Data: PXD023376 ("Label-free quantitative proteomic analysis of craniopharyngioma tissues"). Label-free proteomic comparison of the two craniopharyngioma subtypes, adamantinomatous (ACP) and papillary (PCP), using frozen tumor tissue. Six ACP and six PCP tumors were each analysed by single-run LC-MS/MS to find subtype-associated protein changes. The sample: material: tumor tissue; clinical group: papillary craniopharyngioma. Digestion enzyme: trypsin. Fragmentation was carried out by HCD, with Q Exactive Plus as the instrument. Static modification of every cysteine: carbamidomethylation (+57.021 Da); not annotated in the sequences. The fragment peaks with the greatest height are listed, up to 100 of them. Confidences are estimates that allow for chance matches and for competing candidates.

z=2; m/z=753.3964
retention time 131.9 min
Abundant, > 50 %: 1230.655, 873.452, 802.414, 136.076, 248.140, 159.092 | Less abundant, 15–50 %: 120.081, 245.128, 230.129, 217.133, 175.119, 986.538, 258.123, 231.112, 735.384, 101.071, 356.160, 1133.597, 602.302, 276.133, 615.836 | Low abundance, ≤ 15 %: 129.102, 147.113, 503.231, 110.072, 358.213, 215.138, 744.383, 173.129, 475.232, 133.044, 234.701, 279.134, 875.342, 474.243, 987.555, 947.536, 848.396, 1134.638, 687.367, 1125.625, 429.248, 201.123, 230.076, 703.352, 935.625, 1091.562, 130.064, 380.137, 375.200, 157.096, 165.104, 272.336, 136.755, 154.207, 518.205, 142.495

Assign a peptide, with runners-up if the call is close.
  QFPFLASIQNQGR (confidence 99%)

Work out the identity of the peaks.
a1 (101.071), imm. F (120.081), internal SI-CO (173.129), y1 (175.119), internal SI (201.123), internal FP-CO (217.133), internal FP (245.128), a2 (248.140), b2-H2O (258.123), b2 (276.133), b3-NH3 (356.160), internal PFL (358.213), internal PFLA (429.248), y4 (474.243), b4-NH3 (503.231), y5 (602.302), y11^2+ (615.836), precursor-H2O^2+ (744.383), y7 (802.414), y8 (873.452), y9 (986.538), y10 (1133.597), y11 (1230.655)

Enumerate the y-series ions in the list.
y1, y4, y5, y7, y8, y9, y10 and y11.

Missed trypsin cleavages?
No missed sites.

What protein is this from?
Azurocidin (AZU1, P20160), residues 37 to 49.

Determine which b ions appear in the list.
b2.